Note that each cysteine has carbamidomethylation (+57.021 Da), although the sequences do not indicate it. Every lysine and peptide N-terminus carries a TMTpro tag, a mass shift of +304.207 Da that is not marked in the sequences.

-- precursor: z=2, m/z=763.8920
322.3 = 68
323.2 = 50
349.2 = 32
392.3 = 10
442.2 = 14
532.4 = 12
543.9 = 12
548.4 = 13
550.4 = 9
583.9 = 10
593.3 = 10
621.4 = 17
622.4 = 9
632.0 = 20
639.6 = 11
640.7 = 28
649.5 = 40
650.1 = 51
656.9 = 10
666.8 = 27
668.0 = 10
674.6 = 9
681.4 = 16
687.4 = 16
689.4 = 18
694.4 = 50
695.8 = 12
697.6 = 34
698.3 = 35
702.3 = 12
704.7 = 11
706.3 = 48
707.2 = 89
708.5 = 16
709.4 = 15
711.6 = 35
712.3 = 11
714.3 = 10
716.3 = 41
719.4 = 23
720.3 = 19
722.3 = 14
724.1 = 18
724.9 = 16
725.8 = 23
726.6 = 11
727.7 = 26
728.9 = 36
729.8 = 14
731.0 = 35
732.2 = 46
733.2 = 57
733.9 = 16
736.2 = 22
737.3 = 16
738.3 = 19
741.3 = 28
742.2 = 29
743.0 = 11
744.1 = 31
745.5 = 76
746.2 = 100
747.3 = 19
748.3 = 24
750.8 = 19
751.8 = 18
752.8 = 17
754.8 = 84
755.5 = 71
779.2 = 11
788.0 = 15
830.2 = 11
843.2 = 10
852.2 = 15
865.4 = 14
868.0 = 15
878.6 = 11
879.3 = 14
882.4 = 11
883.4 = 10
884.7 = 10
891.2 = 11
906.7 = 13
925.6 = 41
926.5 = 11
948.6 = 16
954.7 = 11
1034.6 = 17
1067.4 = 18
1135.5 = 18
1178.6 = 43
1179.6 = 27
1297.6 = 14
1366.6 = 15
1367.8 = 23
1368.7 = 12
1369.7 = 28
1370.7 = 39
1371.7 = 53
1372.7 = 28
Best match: STGATGVNADSSR, firm
Calculated mass: 1525.7657 Da | Share of listed intensity explained: 15% | Cleavages seen: 8 of 12 | Protein's organism: Homo sapiens | Precursor neutral mass: 1525.769 Da | Stretches of unproven order: N8-D10, S11-R13
Annotated peaks: 349.2: y3 | 392.3: b1 | 532.4: b3-18 | 550.4: b3 | 593.3: a4 | 621.4: b4 | 649.5: y6 | 722.3: b5 | 748.3: y7 | 754.8: parent-18(2+) | 779.2: b6 | 878.6: b7 | 1034.6: y11 | 1135.5: y12 | 1178.6: b10 | 1179.6: b10 M+1

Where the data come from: Source organism: Homo sapiens. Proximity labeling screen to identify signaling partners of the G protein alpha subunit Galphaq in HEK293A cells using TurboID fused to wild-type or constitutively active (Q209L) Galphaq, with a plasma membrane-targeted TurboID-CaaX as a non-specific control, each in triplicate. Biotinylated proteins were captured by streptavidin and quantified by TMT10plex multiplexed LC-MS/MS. Biotin labeling (500 µM, 1 h), streptavidin pulldown, on-bead trypsin digestion, TMT10plex labeling, high-pH reversed-phase fractionation into 8 fractions; nano-LC C18 on Orbitrap Fusion with multinotch SPS-MS3; Proteome Discoverer 2.4. Recorded for this sample: strain: HEK293A; material: cells; extract: streptavidin pulldown of biotinylated proteins; multiplexed conditions: Galphaq(Q209L)-TurboID, Galphaq(wild type)-TurboID, TurboID-CaaX control. The digesting enzyme was trypsin. Fragmentation: CID; instrument: Orbitrap Fusion. Fragment tolerance: 0.5 m/z.